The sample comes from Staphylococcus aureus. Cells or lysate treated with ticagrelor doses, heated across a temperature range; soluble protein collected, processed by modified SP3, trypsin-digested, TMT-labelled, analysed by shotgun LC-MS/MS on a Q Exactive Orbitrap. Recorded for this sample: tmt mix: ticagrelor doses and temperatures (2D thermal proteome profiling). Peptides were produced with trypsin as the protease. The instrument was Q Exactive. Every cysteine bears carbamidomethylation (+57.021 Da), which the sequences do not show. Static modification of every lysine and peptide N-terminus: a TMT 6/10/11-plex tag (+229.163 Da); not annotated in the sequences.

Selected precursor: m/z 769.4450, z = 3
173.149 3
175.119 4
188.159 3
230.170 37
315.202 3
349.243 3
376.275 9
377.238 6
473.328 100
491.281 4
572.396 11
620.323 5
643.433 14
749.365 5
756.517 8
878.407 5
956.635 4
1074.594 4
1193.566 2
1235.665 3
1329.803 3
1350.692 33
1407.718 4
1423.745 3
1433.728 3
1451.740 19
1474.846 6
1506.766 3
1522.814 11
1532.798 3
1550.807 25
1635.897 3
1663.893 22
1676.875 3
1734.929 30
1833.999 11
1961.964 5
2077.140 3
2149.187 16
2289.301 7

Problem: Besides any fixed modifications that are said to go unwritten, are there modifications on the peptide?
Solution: Negative.

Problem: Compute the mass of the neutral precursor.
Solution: Applying (m/z − 1.00728) × 3 yields 2305.313 Da.

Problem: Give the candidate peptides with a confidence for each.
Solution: FNEEEKDTVIAVPK - near certain, 99%

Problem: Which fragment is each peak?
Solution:
y(2): 473.33
whole tag: 230.17
b(7): 1350.69
b(11): 1734.93
b(9): 1550.81
b(10): 1663.89
b(8): 1451.74
y(4): 643.43
a(9): 1522.81
y(3): 572.40
b(12): 1834.00
y(1): 376.28
y(5): 756.52
b(1): 377.24
b(4): 749.37
b(3): 620.32
b(5): 878.41
y(7): 956.64
b(2): 491.28
b(9)-H2O: 1532.80
b(8)-H2O: 1433.73
b(6): 1235.67
a(1): 349.24
a(8): 1423.75
a(10): 1635.90

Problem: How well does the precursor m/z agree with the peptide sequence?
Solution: theoretical_mz=769.4452; error=-0.3 ppm.

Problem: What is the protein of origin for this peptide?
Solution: Extracellular glutamine-binding protein (artQ, A0AAX2K353), residues 221 to 234 (not unique: other genes encoding it, 10).